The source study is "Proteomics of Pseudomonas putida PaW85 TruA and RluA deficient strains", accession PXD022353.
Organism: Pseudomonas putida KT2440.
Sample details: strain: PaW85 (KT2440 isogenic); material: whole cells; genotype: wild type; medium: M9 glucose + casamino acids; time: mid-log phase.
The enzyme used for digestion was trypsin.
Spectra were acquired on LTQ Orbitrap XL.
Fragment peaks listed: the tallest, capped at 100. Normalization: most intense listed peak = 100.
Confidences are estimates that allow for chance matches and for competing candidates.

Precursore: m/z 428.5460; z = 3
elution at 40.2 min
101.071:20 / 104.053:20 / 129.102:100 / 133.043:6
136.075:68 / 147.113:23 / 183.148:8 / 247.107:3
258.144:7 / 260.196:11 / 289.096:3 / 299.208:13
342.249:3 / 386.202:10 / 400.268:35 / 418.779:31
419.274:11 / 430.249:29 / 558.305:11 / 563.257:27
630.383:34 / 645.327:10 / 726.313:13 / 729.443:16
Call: KAVMQYC(+57.02)QQK
Assignment confidence: secure, 99%
Modified residues: carbamidomethylation on C7
Molecular formula: C54H90N16O16S2
Precursor mass error: -0.0 ppm
Share of listed intensity explained: 68%
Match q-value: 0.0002
Protein match: Glutamate-pyruvate aminotransferase AlaA (alaA, Q88LQ7)
Organism: Pseudomonas putida
Observed mass: 1282.616 Da
Residues whose order the peaks leave open: K1-V3, C7-Q9
Assignments: 147.113: y1 | 563.257: y4 | 726.313: y5 | 299.208: b3 | 430.249: b4 | 558.305: b5 | 129.102: y1-H2O | 258.144: y2-NH3 | 386.202: y3-NH3 | 289.096: int(C(+57.02)Q) | 101.071: imm. Q | 104.053: imm. M | 133.043: imm. C(cam) | 136.075: imm. Y